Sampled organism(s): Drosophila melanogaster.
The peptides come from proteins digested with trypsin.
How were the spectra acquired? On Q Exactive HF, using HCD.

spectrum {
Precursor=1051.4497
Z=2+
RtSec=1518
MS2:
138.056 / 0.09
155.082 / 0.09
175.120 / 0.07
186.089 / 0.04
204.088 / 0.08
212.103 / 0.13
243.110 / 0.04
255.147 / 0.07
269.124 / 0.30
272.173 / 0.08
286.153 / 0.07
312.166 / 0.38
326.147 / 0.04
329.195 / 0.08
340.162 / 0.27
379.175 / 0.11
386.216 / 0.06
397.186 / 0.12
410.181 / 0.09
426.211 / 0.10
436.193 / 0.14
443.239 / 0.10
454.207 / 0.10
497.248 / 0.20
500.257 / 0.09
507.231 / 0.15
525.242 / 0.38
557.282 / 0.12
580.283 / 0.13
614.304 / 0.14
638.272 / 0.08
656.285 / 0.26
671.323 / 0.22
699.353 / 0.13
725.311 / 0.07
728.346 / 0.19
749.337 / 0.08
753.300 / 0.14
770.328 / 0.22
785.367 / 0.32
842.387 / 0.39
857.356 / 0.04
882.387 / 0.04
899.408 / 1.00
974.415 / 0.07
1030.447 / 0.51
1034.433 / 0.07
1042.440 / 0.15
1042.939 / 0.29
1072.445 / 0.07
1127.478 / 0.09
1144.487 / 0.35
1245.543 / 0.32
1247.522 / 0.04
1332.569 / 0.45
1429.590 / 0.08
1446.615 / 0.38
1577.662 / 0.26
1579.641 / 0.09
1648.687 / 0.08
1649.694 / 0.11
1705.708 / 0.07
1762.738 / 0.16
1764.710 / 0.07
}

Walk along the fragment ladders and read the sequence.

Neutral mass 2100.885 Da (precursor m/z 1051.4497, 2+).

y series, reading in from the C-terminus, initial value water plus a proton (19.018):
y1 175.120: +156.102 = R
y2 272.173: +97.053 = P
y3 329.195: +57.022 = G
y4 386.216: +57.021 = G
y5 443.239: +57.023 = G
y6 500.257: +57.018 = G
y7 557.282: +57.025 = G
y8 614.304: +57.022 = G
y9 671.323: +57.019 = G
y10 728.346: +57.023 = G
y11 785.367: +57.021 = G
y12 842.387: +57.020 = G
y13 899.408: +57.021 = G
y14 1030.447: +131.039 = M
y15 1144.487: +114.040 = N
y16 1245.543: +101.056 = T
y17 1332.569: +87.026 = S
y18 1446.615: +114.046 = N
y19 1577.662: +131.047 = M
y20 1648.687: +71.025 = A
y21 1705.708: +57.021 = G
y22 1762.738: +57.030 = G
How far from the last y ion to MH+? 339.15 = an unread stretch

The b series goes from the N-terminus, and its starting value is a proton (1.007):
b2 155.082: +154.075 = tentatively G + P, order unknown
b3 212.103: +57.021 = G
b4 269.124: +57.021 = G
b5 340.162: +71.038 = A
b6 397.186: +57.024 = G
b7 454.207: +57.021 = G
b8 525.242: +71.035 = A
b9 656.285: +131.043 = M
b10 770.328: +114.043 = N
b11 857.356: +87.028 = S
b13 1072.445: +215.089 = tentatively N + T, or Q + S, order unknown

The steps fix [154.075 Da]GGAGGAMNSTNMGGGGGGGGGGGPR, where a mass stands for residues that they leave open.

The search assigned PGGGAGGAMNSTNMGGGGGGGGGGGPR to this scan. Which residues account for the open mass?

The gap of 154.075 is PG, calculated 154.074.
Calculated mass 2100.881 Da; observed 2100.885 Da.

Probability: 95%
Peak annotations: 155.08 is b2 | 175.12 is y1 | 186.09 is internal GGA | 212.10 is b3 | 243.11 is internal GGGA | 255.15 is y2-NH3 | 269.12 is b4 | 272.17 is y2 | 312.17 is y3-NH3 | 329.20 is y3 | 340.16 is b5 | 379.18 is b6-H2O | 386.22 is y4 | 397.19 is b6 | 426.21 is y5-NH3 | 436.19 is b7-H2O | 443.24 is y5 | 454.21 is b7 | 497.25 is a8 | 500.26 is y6 | 507.23 is b8-H2O | 525.24 is b8 | 557.28 is y7 | 614.30 is y8 | 638.27 is b9-H2O | 656.29 is b9 | 671.32 is y9 | 728.35 is y10 | 753.30 is b10-NH3 | 770.33 is b10 | 785.37 is y11 | 842.39 is y12 | 857.36 is b11 | 882.39 is y13-NH3 | 899.41 is y13 | 974.42 is y25++ | 1030.45 is y14 | 1042.44 is parent-H2O++ | 1042.94 is parent-NH3++ | 1072.45 is b13 | 1127.48 is y15-NH3 | 1144.49 is y15 | 1245.54 is y16 | 1332.57 is y17 | 1429.59 is y18-NH3 | 1446.62 is y18 | 1577.66 is y19 | 1648.69 is y20 | 1649.69 is y20 iso1 | 1705.71 is y21 | 1762.74 is y22